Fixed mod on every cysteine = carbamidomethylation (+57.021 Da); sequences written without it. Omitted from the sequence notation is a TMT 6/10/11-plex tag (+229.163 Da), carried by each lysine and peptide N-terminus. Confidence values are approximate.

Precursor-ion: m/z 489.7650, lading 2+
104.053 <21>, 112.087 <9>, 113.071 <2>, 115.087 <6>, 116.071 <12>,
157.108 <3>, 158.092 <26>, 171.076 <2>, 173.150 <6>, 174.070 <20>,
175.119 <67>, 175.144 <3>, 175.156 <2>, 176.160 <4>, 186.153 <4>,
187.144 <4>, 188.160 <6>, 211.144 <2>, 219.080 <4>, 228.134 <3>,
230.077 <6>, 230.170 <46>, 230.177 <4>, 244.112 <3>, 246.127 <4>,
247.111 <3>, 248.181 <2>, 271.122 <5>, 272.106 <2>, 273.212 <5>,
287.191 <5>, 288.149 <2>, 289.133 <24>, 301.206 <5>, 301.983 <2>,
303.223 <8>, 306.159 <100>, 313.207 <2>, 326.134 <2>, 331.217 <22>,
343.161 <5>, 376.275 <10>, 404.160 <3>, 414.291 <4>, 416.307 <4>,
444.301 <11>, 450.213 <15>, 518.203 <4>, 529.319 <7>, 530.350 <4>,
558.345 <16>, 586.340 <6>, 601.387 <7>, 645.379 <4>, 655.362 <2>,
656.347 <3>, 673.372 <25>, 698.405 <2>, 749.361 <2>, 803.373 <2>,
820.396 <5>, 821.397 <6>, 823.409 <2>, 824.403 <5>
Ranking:
- ALDGSMR [confident]
Modified residues: only the fixed ones
Chemical formula: C37[13C]4H72N11[15N]O13S
Monoisotopic mass: 977.5167 Da
Precursor error: -1.3 ppm
Explained intensity: 64%
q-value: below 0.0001
Measured neutral mass: 977.515 Da
Fragment assignments: 175.119: y1, 306.159: y2, 450.213: y4, 301.206: b1, 414.291: b2, 529.319: b3, 586.340: b4, 673.372: b5, 157.108: y1-H2O, 158.092: y1-NH3, 288.149: y2-H2O, 289.133: y2-NH3, 655.362: b5-H2O, 273.212: a1, 558.345: a4, 645.379: a5, 219.080: int. SM, 104.053: imm. M, 112.087: imm. R-NH3, 230.170: whole tag

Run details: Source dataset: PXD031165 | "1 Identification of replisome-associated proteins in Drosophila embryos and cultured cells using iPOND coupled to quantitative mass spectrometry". Organism(s): Drosophila melanogaster. The sample: material: whole embryos; time: 3-5 h after egg laying (post-MZT); extract: iPOND streptavidin pull-down of EdU-labelled nascent chromatin; multiplexed conditions: EdU pulse and thymidine chase replicates. Proteins were proteolysed with trypsin. Method used for fragmentation: HCD.